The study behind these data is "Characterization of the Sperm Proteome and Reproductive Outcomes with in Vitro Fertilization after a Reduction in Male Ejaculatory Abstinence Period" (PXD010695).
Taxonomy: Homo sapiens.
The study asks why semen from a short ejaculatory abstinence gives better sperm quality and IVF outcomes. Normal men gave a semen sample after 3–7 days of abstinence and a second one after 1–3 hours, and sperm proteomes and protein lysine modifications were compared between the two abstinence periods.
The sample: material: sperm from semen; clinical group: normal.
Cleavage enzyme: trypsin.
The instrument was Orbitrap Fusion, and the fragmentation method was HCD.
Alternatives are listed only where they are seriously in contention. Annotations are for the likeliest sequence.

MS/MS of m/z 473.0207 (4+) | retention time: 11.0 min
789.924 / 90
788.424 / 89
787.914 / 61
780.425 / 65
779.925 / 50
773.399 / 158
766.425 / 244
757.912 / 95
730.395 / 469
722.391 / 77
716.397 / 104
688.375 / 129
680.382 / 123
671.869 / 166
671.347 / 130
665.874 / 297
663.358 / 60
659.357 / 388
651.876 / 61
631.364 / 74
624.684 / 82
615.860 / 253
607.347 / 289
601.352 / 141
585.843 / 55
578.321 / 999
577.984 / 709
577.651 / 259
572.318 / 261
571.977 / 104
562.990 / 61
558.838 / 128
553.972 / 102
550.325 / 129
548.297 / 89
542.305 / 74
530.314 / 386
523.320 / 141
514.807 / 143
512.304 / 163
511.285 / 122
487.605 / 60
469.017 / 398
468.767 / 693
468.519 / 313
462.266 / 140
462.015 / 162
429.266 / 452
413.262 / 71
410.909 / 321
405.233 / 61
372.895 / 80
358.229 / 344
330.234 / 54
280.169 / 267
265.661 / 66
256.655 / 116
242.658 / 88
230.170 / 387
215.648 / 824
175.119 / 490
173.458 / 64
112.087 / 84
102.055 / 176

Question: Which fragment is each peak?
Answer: 175.119: y1 +R, 215.648: y3++ +VR, 280.169: y4++ +E, 688.375: y5 +E, 523.320: y6++ +K(+229.16), 558.838: y7++ +A, 372.895: y7+++, 615.860: y8++ +N, 410.909: y8+++, 680.382: y9++ +E, 487.605: y10+++ +T, 766.425: y11++ +A, 511.285: y11+++, 358.229: b1 +(+229.16)-Q, 429.266: b2 +A, 530.314: b3 +T, 659.357: b4 +E, 773.399: b5 +N, 601.352: b7++ +AK(+229.16), 665.874: b8++ +E, 730.395: b9++ +E, 779.925: b10++ +V, 572.318: b11+++ +R, 413.262: y3-NH3, 542.305: y4-NH3, 671.347: y5-NH3, 514.807: y6-NH3++, 550.325: y7-NH3++, 607.347: y8-NH3++, 671.869: y9-NH3++, 722.391: y10-NH3++, 757.912: y11-NH3++, 512.304: b3-H2O, 330.234: a1, 631.364: a4, 468.519: precursor-H2O++++, 468.767: precursor-NH3++++, 102.055: imm(E), 112.087: imm(R-NH3), 230.170: cleaved tag, 469.017: precursor-NH3++++ iso1, 780.425: b10++ iso1

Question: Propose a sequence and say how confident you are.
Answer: {"(+229.16)-QATENAK(+229.16)EEVRR": "99%"}